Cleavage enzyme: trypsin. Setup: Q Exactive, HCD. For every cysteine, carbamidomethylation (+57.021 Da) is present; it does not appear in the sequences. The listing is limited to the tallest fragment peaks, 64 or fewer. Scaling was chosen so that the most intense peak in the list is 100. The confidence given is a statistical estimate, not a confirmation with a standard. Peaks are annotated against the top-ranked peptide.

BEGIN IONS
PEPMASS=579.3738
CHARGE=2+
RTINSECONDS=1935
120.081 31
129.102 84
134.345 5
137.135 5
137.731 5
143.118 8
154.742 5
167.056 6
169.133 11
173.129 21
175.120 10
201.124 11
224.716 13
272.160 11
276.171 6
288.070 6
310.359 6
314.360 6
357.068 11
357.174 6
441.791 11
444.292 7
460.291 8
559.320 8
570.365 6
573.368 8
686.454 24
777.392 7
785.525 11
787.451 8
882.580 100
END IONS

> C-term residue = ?
R, that is, arginine.

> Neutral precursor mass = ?
M = (m/z − 1.00728) × 2 = 1156.733 Da.

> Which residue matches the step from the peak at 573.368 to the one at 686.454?
The gap comes to 113.086. The residue that fits is leucine or isoleucine (L/I), residue mass 113.084.

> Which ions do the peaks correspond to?
175.120	y1
460.291	y4
573.368	y5
686.454	y6
785.525	y7
882.580	y8
441.791	y8²⁺
276.171	b2
570.365	precursor-H2O²⁺
120.081	imm(F)

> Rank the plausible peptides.
KFPVLILTAR (confidence 99%)

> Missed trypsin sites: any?
1 (after K1).

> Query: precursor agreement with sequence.
With a calculated m/z of 579.3739, the error comes to -0.1 ppm.

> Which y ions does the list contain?
y1, y4, y5, y6, y7 and y8.

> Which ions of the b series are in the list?
b2.